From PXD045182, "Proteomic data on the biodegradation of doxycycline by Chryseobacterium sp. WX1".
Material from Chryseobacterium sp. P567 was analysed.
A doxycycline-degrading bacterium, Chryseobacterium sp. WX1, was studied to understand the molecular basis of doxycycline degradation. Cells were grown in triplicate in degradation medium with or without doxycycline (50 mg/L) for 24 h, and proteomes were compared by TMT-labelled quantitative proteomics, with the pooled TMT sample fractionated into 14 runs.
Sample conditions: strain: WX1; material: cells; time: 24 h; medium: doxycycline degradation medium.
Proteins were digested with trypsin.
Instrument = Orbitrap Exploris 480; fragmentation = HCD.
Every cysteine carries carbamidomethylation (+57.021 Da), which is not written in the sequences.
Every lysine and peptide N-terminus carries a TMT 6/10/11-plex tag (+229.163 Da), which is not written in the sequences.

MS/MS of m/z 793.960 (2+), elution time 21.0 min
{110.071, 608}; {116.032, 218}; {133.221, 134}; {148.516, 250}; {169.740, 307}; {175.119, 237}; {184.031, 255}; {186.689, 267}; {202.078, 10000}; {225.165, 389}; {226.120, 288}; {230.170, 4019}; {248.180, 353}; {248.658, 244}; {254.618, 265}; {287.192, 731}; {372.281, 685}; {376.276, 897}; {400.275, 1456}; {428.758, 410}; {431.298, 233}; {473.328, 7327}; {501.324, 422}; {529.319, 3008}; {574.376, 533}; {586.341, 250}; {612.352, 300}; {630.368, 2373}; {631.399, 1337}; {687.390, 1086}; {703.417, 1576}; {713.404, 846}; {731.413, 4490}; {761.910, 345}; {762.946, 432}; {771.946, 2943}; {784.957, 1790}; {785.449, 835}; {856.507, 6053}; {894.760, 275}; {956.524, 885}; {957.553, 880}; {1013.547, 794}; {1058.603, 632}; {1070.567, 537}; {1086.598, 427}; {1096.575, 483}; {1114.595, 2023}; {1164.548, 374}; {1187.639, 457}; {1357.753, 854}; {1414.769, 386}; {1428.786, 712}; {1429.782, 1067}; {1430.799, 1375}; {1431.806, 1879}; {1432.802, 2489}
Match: GLETTPQGTPK (confidence 99%)
Formula: C64[13C]8H121N15[15N]2O22
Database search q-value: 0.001
Observed mass: 1585.905 Da
Ions assigned: 376.28 [y1]; 473.33 [y2]; 574.38 [y3]; 631.40 [y4]; 856.51 [y6]; 428.76 [y6 2+]; 957.55 [y7]; 1058.60 [y8]; 1187.64 [y9]; 287.19 [b1]; 400.28 [b2]; 529.32 [b3]; 630.37 [b4]; 731.41 [b5]; 956.52 [b7]; 1013.55 [b8]; 1114.60 [b9]; 612.35 [b4-H2O]; 713.40 [b5-H2O]; 1096.58 [b9-H2O]; 372.28 [a2]; 501.32 [a3]; 703.42 [a5]; 1086.60 [a9]; 784.96 [p-H2O 2+]; 785.45 [p-NH3 2+]; 226.12 [internal-PQ]; 230.17 [whole tag]